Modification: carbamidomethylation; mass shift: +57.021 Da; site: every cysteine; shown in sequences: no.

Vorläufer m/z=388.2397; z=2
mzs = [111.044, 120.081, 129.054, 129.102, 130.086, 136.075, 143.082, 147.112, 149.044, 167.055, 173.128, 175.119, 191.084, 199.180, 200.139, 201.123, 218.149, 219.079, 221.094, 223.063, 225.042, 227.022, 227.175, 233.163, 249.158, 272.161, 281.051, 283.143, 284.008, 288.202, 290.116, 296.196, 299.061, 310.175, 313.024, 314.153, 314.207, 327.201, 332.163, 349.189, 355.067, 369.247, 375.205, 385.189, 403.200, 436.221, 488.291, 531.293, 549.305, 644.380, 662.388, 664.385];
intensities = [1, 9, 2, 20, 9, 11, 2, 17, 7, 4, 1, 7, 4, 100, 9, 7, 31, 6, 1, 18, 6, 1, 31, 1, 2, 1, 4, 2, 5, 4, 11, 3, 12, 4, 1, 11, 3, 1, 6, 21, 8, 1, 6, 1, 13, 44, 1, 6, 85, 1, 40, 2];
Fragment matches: 147.112 y1+ +K; 218.149 y2+ +A; 349.189 y3+ +M; 436.221 y4+ +S; 549.305 y5+ +I; 662.388 y6+ +L; 227.175 b2+ +IL; 129.102 y1-H2O+; 130.086 y1-NH3+; 200.139 y2-H2O+; 201.123 y2-NH3+; 332.163 y3-NH3+; 531.293 y5-H2O+; 644.380 y6-H2O+; 199.180 a2+; 191.084 internal-SM-CO; 219.079 internal-SM; 290.116 internal-SMA; 296.196 internal-LIS-H2O; 314.207 internal-LIS; 403.200 internal-ISMA
Candidates:
1. ILISMAK	99%
Chemical formula: C35H66N8O9S; Monoisotopic mass: 774.4673 Da; Precursor mass error: -3.2 ppm

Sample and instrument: The sample material stems from Homo sapiens. Proteins were subjected to digestion with trypsin. How were the ions fragmented? By HCD.